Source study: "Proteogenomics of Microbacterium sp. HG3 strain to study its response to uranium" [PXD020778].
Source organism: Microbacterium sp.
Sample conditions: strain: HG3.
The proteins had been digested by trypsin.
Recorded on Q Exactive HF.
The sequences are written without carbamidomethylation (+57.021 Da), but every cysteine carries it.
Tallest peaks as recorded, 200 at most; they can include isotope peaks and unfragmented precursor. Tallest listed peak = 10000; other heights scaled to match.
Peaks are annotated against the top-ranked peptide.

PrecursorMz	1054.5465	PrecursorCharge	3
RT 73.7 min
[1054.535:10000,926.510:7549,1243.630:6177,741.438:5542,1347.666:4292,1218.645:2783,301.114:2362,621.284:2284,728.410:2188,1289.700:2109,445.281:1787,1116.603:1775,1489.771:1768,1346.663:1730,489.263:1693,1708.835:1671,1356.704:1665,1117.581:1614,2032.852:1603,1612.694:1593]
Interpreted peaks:
- precursor³⁺, 1054.535
- y8, 926.510
- y11, 1243.630
- b7, 741.438
- y6, 728.410
- y4, 445.281
- y12, 1356.704
Shortlist:
#1 RNAITGKPEGTNGSQFFITTDPTPWLQGK [uncertain, 60%]
Precursor neutral mass: 3160.618 Da